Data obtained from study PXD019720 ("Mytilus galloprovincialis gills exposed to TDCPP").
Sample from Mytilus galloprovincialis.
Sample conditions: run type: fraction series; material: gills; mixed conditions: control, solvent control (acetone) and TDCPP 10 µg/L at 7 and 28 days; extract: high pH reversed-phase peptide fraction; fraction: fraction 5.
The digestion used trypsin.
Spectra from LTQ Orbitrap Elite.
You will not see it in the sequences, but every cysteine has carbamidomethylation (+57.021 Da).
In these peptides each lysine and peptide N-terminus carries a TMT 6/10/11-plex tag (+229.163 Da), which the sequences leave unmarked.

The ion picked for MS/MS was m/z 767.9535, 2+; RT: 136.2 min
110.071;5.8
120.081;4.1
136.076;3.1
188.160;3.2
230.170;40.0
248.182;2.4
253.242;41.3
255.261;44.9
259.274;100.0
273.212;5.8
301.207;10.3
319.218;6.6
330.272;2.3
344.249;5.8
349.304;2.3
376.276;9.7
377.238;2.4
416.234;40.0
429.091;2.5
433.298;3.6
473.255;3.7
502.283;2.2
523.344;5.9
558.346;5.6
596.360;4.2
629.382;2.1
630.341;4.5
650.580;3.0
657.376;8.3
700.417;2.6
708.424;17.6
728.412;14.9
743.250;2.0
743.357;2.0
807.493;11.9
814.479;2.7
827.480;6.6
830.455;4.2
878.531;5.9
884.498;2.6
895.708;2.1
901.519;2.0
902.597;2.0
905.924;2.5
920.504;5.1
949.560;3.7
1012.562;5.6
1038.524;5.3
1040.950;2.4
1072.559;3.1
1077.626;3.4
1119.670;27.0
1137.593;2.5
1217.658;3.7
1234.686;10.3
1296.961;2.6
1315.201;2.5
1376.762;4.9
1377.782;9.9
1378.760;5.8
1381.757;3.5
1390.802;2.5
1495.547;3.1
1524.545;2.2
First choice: AN(deam)GLAAVGQFK [99%]
PTMs: deamidation on N2
Calculated monoisotopic mass: 1533.8921 Da
Mass error: +0.2 ppm
Intensity explained: 42%
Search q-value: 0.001
Measured neutral mass: 1533.892 Da
Residues the ladder does not order: none
Identified fragments:
110.071;5.8 "unknown"
120.081;4.1 "immonium F"
136.076;3.1 "unknown"
188.160;3.2 "unknown"
230.170;40.0 "tag ion"
248.182;2.4 "unknown"
253.242;41.3 "unknown"
255.261;44.9 "unknown"
259.274;100.0 "unknown"
273.212;5.8 "a1"
301.207;10.3 "b1"
319.218;6.6 "unknown"
330.272;2.3 "unknown"
344.249;5.8 "unknown"
349.304;2.3 "unknown"
376.276;9.7 "y1"
377.238;2.4 "unknown"
416.234;40.0 "b2"
429.091;2.5 "unknown"
433.298;3.6 "unknown"
473.255;3.7 "b3"
502.283;2.2 "unknown"
523.344;5.9 "y2"
558.346;5.6 "unknown"
596.360;4.2 "unknown"
629.382;2.1 "a5"
630.341;4.5 "unknown"
650.580;3.0 "unknown"
657.376;8.3 "b5"
700.417;2.6 "a6"
708.424;17.6 "y4"
728.412;14.9 "b6"
743.250;2.0 "unknown"
743.357;2.0 "unknown"
807.493;11.9 "y5"
814.479;2.7 "unknown"
827.480;6.6 "b7"
830.455;4.2 "unknown"
878.531;5.9 "y6"
884.498;2.6 "b8"
895.708;2.1 "unknown"
901.519;2.0 "unknown"
902.597;2.0 "unknown"
905.924;2.5 "unknown"
920.504;5.1 "unknown"
949.560;3.7 "y7"
1012.562;5.6 "b9"
1038.524;5.3 "unknown"
1040.950;2.4 "unknown"
1072.559;3.1 "unknown"
1077.626;3.4 "unknown"
1119.670;27.0 "y9"
1137.593;2.5 "unknown"
1217.658;3.7 "unknown"
1234.686;10.3 "y10"
1296.961;2.6 "unknown"
1315.201;2.5 "unknown"
1376.762;4.9 "unknown"
1377.782;9.9 "unknown"
1378.760;5.8 "unknown"
1381.757;3.5 "unknown"
1390.802;2.5 "unknown"
1495.547;3.1 "unknown"
1524.545;2.2 "unknown"